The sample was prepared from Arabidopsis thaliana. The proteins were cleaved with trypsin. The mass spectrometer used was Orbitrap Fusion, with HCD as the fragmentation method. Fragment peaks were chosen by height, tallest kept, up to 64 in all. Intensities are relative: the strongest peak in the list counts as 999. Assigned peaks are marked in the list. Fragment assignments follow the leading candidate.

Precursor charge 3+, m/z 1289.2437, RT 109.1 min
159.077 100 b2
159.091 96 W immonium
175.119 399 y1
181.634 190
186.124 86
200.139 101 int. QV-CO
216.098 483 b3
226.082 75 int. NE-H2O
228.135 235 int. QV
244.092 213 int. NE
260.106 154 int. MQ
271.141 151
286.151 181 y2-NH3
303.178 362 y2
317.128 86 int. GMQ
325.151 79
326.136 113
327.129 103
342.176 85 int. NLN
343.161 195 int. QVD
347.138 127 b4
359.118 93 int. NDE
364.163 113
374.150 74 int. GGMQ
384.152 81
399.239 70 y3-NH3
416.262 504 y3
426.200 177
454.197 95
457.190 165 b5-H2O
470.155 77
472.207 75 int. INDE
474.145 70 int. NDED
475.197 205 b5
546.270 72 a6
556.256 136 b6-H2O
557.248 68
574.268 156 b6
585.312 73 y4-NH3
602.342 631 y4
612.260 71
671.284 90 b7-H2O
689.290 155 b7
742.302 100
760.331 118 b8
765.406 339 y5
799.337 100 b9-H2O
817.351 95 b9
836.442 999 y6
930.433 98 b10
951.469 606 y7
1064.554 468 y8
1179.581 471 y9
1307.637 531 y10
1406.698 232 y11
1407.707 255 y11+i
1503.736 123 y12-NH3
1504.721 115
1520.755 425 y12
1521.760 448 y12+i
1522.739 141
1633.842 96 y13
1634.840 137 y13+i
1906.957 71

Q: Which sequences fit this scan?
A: TGGMQVDAGINDEDAGDANEGTNLNVQDIDAYWLQR
ID confidence: 99%
Competing matches: none close

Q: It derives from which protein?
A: DExH-box ATP-dependent RNA helicase DExH12 (BRR2A, Q9SYP1), residues 246 to 281; it is shared, with other genes numbering 3.

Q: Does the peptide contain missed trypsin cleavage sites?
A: There are none.

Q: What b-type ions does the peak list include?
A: b2, b3, b4, b5, b6, b7, b8, b9 and b10.

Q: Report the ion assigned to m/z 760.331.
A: The signal at m/z 760.331 corresponds to b8, namely the first 8 residues (TGGMQVDA), charge 1+.